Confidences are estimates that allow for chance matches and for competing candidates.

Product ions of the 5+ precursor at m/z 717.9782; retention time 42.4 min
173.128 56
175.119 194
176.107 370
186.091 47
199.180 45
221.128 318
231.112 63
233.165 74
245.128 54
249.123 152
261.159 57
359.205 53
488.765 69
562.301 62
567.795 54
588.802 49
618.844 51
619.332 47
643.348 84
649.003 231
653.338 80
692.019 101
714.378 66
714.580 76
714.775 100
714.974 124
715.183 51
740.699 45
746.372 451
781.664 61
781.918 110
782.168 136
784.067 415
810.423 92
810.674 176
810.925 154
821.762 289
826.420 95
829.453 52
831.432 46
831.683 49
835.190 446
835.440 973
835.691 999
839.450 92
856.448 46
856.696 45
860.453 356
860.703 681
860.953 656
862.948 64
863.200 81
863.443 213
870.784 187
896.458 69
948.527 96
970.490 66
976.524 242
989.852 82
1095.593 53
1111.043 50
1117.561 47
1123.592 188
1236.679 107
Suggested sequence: FTVDRPFLFLIYEHRTSCLLFMGRVANPSR (prob. 90%)
Modified residues: none; Elemental formula: C165H253N45O41S2; Monoisotopic mass: 3584.8537 Da; Explained intensity: 50%; Cleavages seen: 14 of 29
Assigned peaks:
175.12,y1
359.21,y3
643.35,y6
567.80,y10^2
826.42,y15^2
649.00,y17^3
692.02,y18^3
746.37,y19^3
784.07,y20^3
821.76,y21^3
870.78,y22^3
989.85,y25^3
249.12,b2
863.44,b7
976.52,b8
488.77,b8^2
1123.59,b9
562.30,b9^2
1236.68,b10
618.84,b10^2
839.45,y8-NH3
970.49,y9-NH3
1117.56,y10-NH3
231.11,b2-H2O
221.13,a2
835.44,a7
948.53,a8
1095.59,a9
714.38,p-H2O^5
714.58,p-H2O^5 13C
714.78,p-H2O^5 13C2
714.97,p-H2O^5 13C3

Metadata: The sample: material: plasma. The peptides result from digestion with trypsin. Fragmentation was done with HCD.